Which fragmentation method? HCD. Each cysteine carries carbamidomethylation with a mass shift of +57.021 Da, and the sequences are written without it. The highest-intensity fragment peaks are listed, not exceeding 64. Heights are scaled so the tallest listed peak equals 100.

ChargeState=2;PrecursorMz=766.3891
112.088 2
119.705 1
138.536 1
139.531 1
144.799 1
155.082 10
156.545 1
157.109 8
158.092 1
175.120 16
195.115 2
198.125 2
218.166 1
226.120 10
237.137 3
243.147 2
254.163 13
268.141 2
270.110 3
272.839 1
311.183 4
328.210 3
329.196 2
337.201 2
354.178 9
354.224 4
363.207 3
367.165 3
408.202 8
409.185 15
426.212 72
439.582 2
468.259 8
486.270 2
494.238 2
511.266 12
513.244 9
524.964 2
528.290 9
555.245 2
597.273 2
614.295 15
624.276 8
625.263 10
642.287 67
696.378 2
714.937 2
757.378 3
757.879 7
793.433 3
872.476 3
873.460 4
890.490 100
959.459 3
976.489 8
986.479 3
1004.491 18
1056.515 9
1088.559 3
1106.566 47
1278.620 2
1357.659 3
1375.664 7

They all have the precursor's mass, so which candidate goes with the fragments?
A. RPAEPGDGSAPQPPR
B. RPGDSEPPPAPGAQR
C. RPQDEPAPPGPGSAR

Select B (RPGDSEPPPAPGAQR).

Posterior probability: 0.99
Peaks accounted for: 175.120 -> y1; 528.290 -> y5; 696.378 -> y7; 793.433 -> y8; 890.490 -> y9; 1106.566 -> y11; 1278.620 -> y13; 1375.664 -> y14; 254.163 -> b2; 311.183 -> b3; 426.212 -> b4; 513.244 -> b5; 642.287 -> b6; 1004.491 -> b10; 1357.659 -> b14; 157.109 -> y1-H2O; 158.092 -> y1-NH3; 511.266 -> y5-NH3; 873.460 -> y9-NH3; 1088.559 -> y11-H2O; 237.137 -> b2-NH3; 408.202 -> b4-H2O; 409.185 -> b4-NH3; 624.276 -> b6-H2O; 625.263 -> b6-NH3; 986.479 -> b10-H2O; 494.238 -> b10-NH3 2+; 614.295 -> a6; 976.489 -> a10; 757.378 -> precursor-H2O 2+; 757.879 -> precursor-NH3 2+; 155.082 -> int PG; 195.115 -> int PP; 226.120 -> int APG; 270.110 -> int PGD; 354.178 -> int PGAQ; 363.207 -> int PPPA; 112.088 -> immonium R-NH3